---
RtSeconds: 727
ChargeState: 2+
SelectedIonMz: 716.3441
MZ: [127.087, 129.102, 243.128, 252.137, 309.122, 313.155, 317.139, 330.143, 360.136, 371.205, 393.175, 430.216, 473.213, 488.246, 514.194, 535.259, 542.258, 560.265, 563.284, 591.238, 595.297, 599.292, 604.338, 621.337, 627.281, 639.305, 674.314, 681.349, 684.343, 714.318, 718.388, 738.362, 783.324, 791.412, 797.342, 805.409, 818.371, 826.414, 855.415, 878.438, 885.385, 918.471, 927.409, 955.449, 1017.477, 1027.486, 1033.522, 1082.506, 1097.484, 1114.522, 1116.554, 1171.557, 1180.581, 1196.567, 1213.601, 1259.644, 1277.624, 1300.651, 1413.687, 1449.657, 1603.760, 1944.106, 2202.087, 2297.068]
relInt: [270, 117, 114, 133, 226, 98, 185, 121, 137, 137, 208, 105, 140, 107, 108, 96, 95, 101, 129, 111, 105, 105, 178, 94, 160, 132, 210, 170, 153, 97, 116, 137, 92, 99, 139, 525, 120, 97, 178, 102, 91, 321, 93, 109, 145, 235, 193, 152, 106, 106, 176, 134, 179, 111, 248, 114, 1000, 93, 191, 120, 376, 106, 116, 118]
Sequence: GPPM[Oxidation]DISNKASGEI (prob. 99%)
PTMs: oxidation on M4
Calculated monoisotopic mass: 1430.6711 Da
Precursor error: +1.7 ppm
Share of listed intensity explained: 50%
Cleavages seen: 10 of 13
From protein: Transmembrane 9 superfamily member 2 (TM9SF2, Q99805)
Protein's organism: Homo sapiens
Residues the ladder does not order: G1-P2, K9-A10, E13-I14
Peak labels: 127.087 a2, 243.128 y2-H2O, 252.137 b3, 473.213 int PM[Oxidation]DI, 514.194 b5, 563.284 b6-CH4SO, 599.292 a6, 604.338 y6, 627.281 b6, 639.305 y12^2, 684.343 prec-CH4SO^2, 714.318 b7, 718.388 y7, 805.409 y8, 918.471 y9, 1027.486 b10, 1033.522 y10, 1097.484 b11-NH3, 1114.522 b11, 1116.554 y11-CH4SO, 1171.557 b12, 1180.581 y11, 1213.601 y12-CH4SO, 1259.644 y12-H2O, 1277.624 y12

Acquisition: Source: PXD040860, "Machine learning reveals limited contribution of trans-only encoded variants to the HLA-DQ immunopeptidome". In terms of species, the sample is from Homo sapiens. Sample details: run type: fraction series; strain: IHW09031; material: HLA-homozygous B lymphoblastoid cells; medium: RPMI with 15% fetal bovine serum and sodium pyruvate; extract: HLA-DQ-bound peptides (SPVL3 antibody affinity eluate); fraction: RP-HPLC fraction 19. Proteolytic digestion was not part of the sample preparation. The instrument was TripleTOF 5600.